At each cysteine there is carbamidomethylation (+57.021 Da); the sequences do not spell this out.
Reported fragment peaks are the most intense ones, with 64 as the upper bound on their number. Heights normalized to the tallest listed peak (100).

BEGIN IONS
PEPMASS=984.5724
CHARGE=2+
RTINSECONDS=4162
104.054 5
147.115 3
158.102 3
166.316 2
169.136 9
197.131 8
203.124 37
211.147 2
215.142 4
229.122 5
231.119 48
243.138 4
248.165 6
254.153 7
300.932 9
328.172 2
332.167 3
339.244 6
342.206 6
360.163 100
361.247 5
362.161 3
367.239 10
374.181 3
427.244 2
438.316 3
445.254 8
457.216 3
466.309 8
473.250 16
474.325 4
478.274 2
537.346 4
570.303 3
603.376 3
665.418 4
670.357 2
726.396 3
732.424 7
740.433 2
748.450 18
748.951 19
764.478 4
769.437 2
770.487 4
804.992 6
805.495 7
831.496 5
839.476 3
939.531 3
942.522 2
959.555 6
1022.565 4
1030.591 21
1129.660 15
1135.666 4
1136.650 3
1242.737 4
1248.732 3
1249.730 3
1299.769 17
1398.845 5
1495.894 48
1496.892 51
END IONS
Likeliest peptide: MVELPVGLVAQVEELLTK - 99%
Calculated monoisotopic mass: 1967.1013 Da | Explained intensity: 87% | Bond coverage: 15 of 17 | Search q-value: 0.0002 | Stretches of unproven order: M1-V2, E14-L15
Fragment assignments:
mz,ion
104.054,immonium M
147.115,y_1
169.136,internal-PV-CO
197.131,internal-PV
203.124,a_2
211.147,internal-LP
215.142,internal-LT
229.122,internal-VE
231.119,b_2
243.138,internal-EL
248.165,y_2
254.153,internal-PVG
332.167,a_3
342.206,internal-VEL
360.163,b_3
361.247,y_3
367.239,internal-LPVG
445.254,a_4
466.309,internal-PVGLV
473.250,b_4
537.346,internal-PVGLVA
570.303,b_5
603.376,y_5
726.396,b_7
732.424,y_6
748.450,y_14 2+
748.951,y_14 2+ iso1
804.992,y_15 2+
805.495,y_15 2+ iso1
831.496,y_7
839.476,b_8
942.522,y_8-NH3
959.555,y_8
1030.591,y_9
1129.660,y_10
1242.737,y_11
1299.769,y_12
1398.845,y_13
1495.894,y_14
1496.892,y_14 iso1

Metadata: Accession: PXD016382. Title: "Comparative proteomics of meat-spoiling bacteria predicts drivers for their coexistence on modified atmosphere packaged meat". Recorded for this sample: material: bacterial cells; medium: meat simulation medium; time: exponential growth phase. Protein cleavage by trypsin. Fragment spectra were generated by HCD and measured on Q Exactive HF-X.